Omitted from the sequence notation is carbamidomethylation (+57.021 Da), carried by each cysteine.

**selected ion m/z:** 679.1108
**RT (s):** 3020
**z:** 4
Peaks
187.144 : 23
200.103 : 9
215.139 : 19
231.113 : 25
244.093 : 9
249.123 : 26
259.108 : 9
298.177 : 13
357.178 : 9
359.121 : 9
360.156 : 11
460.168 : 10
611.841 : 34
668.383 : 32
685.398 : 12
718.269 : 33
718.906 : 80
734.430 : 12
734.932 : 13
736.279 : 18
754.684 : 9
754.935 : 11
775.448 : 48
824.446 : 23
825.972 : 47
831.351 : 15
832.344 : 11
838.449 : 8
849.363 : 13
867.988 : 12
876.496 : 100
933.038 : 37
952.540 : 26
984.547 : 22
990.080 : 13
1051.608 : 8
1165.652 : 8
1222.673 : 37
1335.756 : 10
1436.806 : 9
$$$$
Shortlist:
  EFTDNELITTLTIGNVKCVRVYK, probability 0.99
Modifications: only the fixed ones
Elemental formula: C120H197N31O38S
Mass error: -0.6 ppm
Matched intensity: 83%
Backbone bonds with an ion: 12 of 22
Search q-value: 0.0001
Protein: Fatty acid-binding protein, muscle (fabp, Q9VGM2)
Location: 106-128
Species: Drosophila melanogaster
Measured neutral mass: 2712.414 Da
Identified fragments: y6+ 824.446, y7+ 952.540, y8+ 1051.608, y9+ 1165.652, y10+ 1222.673, y10++ 611.841, y11+ 1335.756, y11++ 668.383, y12+ 1436.806, y12++ 718.906, y13++ 775.448, y14++ 825.972, y15++ 876.496, y16++ 933.038, b6+ 736.279, b7+ 849.363, y15-NH3++ 867.988, b2-H2O+ 259.108, b3-H2O+ 360.156, b6-H2O+ 718.269, b7-H2O+ 831.351, b7-NH3+ 832.344, a2+ 249.123, internal IT-CO 187.144, internal IT 215.139, internal NE 244.093, internal NEL 357.178, internal DNE 359.121, internal TDNE 460.168

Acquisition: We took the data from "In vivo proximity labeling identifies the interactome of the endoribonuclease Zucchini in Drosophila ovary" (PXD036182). The sample derives from Drosophila melanogaster. Experimental condition: material: ovary; genotype: transgenic Zucchini-TurboID; treatment: bait: Zucchini-TurboID; extract: streptavidin-enriched biotinylated peptides. Protein digestion was performed with trypsin. Peptides were fragmented with HCD and the spectra were recorded on Orbitrap Eclipse.